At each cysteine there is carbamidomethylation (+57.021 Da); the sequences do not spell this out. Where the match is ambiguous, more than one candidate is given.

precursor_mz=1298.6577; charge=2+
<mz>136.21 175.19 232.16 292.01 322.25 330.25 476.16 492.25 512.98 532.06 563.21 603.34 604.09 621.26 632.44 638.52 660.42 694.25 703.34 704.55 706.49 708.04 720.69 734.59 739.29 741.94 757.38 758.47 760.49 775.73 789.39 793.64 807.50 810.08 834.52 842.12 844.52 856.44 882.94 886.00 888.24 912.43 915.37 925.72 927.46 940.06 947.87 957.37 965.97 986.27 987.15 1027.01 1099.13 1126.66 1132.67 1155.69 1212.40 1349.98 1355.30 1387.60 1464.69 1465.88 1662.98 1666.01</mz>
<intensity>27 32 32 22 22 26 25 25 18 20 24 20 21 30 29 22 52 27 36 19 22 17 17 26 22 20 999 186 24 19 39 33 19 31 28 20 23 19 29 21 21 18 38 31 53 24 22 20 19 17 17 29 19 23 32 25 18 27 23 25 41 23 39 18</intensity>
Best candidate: ALEEAGYVTPTPIQAQAVPPAMEGR
ID confidence: very strong
PTMs: none
Formula: C114H182N30O37S
Bonds covered: 12 of 24
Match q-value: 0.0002
Species: Methylorubrum extorquens
Neutral mass: 2595.301 Da
Ion assignments:
y1+ 175.19
y2+ 232.16
y4+ 492.25
y5+ 563.21
y6+ 660.42
y7+ 757.38
y8+ 856.44
y9+ 927.46
y11+ 1126.66
y14+ 1464.69
y16+ 1662.98
b7+ 734.59
b11+ 1132.67
y7-H2O+ 739.29
a7+ 706.49
imm(Y) 136.21
y7+ M+1 758.47
y14+ M+1 1465.88

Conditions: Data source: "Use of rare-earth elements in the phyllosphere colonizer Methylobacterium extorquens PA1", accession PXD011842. Species sampled: Methylorubrum extorquens PA1. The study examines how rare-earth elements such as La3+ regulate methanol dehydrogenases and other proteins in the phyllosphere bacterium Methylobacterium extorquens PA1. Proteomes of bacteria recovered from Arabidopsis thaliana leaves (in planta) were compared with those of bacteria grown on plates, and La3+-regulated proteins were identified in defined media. The proteins had been digested by trypsin. The spectra come from Orbitrap Fusion, and fragmentation was by HCD. Fragment masses are of low resolution, good to about 0.5 m/z.